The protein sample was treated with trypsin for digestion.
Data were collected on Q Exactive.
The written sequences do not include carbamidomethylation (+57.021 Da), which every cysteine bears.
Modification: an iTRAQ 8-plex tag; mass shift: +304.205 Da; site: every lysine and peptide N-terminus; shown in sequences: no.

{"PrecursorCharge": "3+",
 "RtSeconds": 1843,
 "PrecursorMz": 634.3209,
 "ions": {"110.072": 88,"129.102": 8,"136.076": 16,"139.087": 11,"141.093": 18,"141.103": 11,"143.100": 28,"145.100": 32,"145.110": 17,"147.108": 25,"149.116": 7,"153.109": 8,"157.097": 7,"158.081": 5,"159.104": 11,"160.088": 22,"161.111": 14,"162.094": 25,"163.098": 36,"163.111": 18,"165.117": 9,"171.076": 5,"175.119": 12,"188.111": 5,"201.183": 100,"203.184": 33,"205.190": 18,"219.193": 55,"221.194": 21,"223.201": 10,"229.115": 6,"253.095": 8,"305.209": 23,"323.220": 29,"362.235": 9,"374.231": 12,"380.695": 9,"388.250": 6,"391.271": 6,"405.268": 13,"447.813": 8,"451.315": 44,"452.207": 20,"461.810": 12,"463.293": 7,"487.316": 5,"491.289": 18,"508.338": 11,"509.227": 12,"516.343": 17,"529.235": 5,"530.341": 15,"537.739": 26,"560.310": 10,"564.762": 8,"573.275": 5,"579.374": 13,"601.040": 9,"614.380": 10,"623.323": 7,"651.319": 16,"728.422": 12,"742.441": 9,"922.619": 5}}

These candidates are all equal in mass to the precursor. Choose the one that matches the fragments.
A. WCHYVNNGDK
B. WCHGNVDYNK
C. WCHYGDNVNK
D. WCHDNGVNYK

Answer: D
Matched b and y ions per candidate: 3 for A, 4 for B, 3 for C and 8 for D.

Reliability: very strong
Peaks accounted for: immonium H at 110.072; immonium Y at 136.076; intact tag at 305.209; y1 at 451.315; b4^2 at 452.207; a1 at 463.293; b1 at 491.289; b5^2 at 509.227; b6^2 at 537.739; y2 at 614.380; a2 at 623.323; b2 at 651.319; y3 at 728.422